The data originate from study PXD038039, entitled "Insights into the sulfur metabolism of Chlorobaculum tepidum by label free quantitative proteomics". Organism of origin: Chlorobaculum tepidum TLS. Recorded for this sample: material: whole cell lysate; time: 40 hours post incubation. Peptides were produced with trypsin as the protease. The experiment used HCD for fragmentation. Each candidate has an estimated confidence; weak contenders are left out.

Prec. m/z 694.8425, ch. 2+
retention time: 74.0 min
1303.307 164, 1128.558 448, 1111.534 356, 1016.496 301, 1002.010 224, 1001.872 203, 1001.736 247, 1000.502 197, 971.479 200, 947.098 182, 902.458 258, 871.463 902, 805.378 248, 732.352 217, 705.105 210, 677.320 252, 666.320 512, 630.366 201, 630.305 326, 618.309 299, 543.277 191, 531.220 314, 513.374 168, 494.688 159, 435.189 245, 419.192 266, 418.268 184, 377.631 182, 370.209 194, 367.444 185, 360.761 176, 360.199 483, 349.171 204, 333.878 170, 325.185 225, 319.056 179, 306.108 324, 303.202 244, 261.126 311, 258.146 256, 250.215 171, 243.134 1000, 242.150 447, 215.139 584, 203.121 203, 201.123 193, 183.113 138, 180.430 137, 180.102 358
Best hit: IM(ox)QEPVSIDGAGR
Chance of being right: 0.90
Not ruled out: -
Calculated monoisotopic mass: 1387.6766 Da
Intensity explained: 21%
Bond coverage: 4 of 12
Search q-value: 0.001
Protein match: tRNA pseudouridine synthase A (truA, Q8KDR7)
Organism: Chlorobaculum tepidum
Stretches of unproven order: I1-M2, P5-D9, G10-R13
Fragment assignments: b2 at 261.126; b3-CH4SO at 325.185; y4 at 360.199; y9 at 871.463; y10 at 1000.502; y11-NH3 at 1111.534; y11 at 1128.558